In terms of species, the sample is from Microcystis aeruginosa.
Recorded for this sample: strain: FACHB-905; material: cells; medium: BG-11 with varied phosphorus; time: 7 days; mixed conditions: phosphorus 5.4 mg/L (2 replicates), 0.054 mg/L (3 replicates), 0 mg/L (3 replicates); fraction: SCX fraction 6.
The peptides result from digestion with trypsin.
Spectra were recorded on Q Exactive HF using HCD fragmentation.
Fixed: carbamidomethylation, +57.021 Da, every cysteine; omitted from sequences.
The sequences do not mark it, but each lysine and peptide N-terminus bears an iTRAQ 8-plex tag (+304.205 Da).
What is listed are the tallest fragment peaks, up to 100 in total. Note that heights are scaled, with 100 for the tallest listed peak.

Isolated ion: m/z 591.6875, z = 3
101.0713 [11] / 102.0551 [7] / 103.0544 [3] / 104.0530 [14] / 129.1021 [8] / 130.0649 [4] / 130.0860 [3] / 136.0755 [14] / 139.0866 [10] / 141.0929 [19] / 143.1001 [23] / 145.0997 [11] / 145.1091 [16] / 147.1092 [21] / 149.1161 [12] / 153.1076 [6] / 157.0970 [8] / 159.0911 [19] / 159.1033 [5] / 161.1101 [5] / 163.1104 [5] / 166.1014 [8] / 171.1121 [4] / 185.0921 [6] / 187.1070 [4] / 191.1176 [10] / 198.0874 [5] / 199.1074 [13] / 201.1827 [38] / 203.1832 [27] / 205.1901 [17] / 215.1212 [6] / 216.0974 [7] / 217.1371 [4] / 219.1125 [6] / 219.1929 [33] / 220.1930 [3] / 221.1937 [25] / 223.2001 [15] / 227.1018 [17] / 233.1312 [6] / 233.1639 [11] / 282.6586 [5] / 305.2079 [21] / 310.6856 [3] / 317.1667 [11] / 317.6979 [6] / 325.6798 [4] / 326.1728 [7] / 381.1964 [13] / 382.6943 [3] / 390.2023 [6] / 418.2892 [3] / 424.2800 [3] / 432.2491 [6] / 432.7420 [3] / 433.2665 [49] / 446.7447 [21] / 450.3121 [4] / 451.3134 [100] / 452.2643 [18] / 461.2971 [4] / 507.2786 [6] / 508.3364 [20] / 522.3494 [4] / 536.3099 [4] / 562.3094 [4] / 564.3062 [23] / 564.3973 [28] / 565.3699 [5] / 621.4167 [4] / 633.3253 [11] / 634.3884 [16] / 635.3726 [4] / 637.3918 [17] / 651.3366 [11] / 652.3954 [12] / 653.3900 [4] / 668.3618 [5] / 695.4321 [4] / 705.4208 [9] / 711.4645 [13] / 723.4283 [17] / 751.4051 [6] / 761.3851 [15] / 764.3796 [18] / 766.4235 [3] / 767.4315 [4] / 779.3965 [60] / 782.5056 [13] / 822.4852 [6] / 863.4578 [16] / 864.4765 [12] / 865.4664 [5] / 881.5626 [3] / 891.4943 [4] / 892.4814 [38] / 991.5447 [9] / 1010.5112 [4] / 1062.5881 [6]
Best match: QMSQLVAFIK
Confidence: 0.99
Modified residues: only the fixed ones | Molecular formula: C67[13C]14H137N19[15N]2O20S | Monoisotopic mass: 1772.0480 Da | Bond coverage: 9 of 9 | From protein: Two-component response regulator (MAE_42370, B0JSA1) | Protein's organism: Microcystis aeruginosa | Neutral mass: 1772.041 Da | Order not shown by the fragments: none
Explained peaks:
451.3134 y1
564.3973 y2
711.4645 y3
782.5056 y4
881.5626 y5
433.2665 b1
564.3062 b2
651.3366 b3
779.3965 b4
892.4814 b5
991.5447 b6
1062.5881 b7
633.3253 b3-H2O
761.3851 b4-H2O
536.3099 a2
751.4051 a4
101.0713 imm(Q)
104.0530 imm(M)
305.2079 whole tag